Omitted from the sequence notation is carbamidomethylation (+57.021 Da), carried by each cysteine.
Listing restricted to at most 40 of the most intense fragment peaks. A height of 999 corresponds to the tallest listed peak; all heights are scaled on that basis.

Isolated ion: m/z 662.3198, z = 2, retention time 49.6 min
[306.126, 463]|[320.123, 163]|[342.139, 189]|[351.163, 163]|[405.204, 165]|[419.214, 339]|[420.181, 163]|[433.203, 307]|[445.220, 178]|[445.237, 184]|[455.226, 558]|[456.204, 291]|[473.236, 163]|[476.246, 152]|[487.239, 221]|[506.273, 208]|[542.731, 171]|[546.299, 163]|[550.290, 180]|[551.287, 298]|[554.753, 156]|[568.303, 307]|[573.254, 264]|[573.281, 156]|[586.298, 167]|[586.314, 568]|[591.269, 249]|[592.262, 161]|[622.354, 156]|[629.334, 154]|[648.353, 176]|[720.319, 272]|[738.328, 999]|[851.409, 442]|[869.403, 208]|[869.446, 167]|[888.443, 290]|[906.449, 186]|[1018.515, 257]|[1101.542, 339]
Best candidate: SGQSILFDGLTGE (80%)
Neutral mass: 1322.625 Da
Assigned peaks: 306.126 (y3 +TGE) | 419.214 (y4 +L) | 591.269 (y6 +DG) | 738.328 (y7 +F) | 851.409 (y8 +L) | 473.236 (b5) | 586.314 (b6 +L) | 1018.515 (b10) | 573.254 (y6-H2O) | 720.319 (y7-H2O) | 342.139 (b4-H2O) | 455.226 (b5-H2O) | 456.204 (b5-NH3) | 568.303 (b6-H2O) | 1101.542 (b11-H2O) | 445.237 (a5) | 320.123 (internal FDG) | 433.203 (internal LFDG)

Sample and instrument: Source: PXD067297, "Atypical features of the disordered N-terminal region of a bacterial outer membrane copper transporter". Source organism: Caulobacter vibrioides NA1000. The peptides come from proteins digested with trypsin. The peptides were measured on timsTOF Pro.